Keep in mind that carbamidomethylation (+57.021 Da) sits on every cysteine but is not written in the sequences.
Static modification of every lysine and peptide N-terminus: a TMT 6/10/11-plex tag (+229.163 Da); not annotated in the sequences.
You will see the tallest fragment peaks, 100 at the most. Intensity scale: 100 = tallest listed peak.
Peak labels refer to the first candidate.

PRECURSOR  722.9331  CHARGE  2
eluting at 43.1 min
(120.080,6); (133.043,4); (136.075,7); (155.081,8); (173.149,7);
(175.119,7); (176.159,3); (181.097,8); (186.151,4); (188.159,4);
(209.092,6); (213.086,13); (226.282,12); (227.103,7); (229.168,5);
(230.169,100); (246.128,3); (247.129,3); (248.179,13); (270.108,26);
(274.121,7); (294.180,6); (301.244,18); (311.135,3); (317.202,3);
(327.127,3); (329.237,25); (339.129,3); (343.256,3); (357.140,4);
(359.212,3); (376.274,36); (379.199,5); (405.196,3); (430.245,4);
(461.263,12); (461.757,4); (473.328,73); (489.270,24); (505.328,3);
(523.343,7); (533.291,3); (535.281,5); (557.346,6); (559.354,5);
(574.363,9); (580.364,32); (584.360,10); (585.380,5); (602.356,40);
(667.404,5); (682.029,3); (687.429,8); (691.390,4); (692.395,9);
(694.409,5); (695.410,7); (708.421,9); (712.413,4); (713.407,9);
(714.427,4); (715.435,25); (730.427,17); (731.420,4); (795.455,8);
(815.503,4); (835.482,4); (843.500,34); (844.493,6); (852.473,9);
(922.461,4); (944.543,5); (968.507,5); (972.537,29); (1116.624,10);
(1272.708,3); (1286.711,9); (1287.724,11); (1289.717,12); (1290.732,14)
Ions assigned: imm. C(cam) = 133.043, EP-H2O internal = 209.092, EP internal = 227.103, whole tag = 230.169, CL-CO internal = 246.128, CL internal = 274.121, a1 = 301.244, b1 = 329.237, y1 = 376.274, y2 = 473.328, b2 = 489.270, a3 = 574.363, y3-H2O = 584.360, b3 = 602.356, y4-H2O = 712.413, y4-NH3 = 713.407, b4 = 715.435, y4 = 730.427, a5 = 815.503, b5 = 843.500, a6 = 944.543, b6 = 972.537, y7 = 1116.624
Best hit: VCLIQEPK
Certainty: 0.99
Alternative assignments: none
Mods: only the fixed ones
Calculated monoisotopic mass: 1443.8525 Da
Precursor error: -0.6 ppm
Share of listed intensity explained: 56%
Bonds covered: 7 of 7

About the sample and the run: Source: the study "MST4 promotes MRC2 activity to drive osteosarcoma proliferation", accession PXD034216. Sampled organism(s): Homo sapiens. Sample conditions: strain: SaOS-2; material: osteosarcoma cells; tmt mix: MST4 overexpression and empty vector control, three replicates each. Protease used: trypsin. Note that the data were acquired on Orbitrap Fusion with HCD fragmentation.